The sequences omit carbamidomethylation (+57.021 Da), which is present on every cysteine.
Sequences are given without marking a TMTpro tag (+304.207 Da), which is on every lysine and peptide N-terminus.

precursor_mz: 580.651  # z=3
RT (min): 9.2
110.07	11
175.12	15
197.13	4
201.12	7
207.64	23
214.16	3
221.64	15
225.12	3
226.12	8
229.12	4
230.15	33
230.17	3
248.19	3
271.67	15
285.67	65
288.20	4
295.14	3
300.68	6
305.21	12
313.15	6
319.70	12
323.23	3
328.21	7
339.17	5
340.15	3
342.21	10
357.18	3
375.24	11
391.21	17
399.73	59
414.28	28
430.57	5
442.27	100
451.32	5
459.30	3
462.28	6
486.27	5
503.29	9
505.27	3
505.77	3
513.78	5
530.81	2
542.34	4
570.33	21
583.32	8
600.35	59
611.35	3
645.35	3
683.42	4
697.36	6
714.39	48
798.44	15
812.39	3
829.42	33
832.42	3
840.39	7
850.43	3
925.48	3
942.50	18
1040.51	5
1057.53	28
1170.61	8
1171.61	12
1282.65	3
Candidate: HQLDIDNPQSIR (secure)
Modified residues: only the fixed ones; Chemical formula: C68[13C]7H123N21[15N]2O24; Calculated mass: 1738.9287 Da; Explained intensity: 80%; Backbone bonds with an ion: 11 of 11; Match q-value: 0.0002; Precursor neutral mass: 1738.931 Da; Peptide ends: one end was not made by the enzyme
Assignments:
y1: 175.12
y2: 288.20
y3: 375.24
y4: 503.29
y5: 600.35
y5^2+: 300.68
y6: 714.39
y7: 829.42
y8: 942.50
y9: 1057.53
y10: 1170.61
b1: 442.27
b1^2+: 221.64
b2: 570.33
b2^2+: 285.67
b3: 683.42
b3^2+: 342.21
b4: 798.44
b4^2+: 399.73
b6^2+: 513.78
y4-17: 486.27
y5-17: 583.32
y6-17: 697.36
y7-17: 812.39
y8-17: 925.48
y9-17: 1040.51
b4-17^2+: 391.21
b6-17^2+: 505.27
a1: 414.28
a2: 542.34
internal SI: 201.12
internal PQ: 226.12
internal LD: 229.12
internal PQS-18: 295.14
internal PQS: 313.15
internal QLD: 357.18
immonium H: 110.07
whole tag: 305.21
b6-17^2+ isotope: 505.77

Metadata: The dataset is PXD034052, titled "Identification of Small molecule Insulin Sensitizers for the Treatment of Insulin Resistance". Taxonomy: Mus musculus. Sample conditions: multiplex: pooled TMTpro-16plex channels of mixed experimental conditions. The digestion used trypsin. MS2 spectra: HCD, acquired on Orbitrap Eclipse.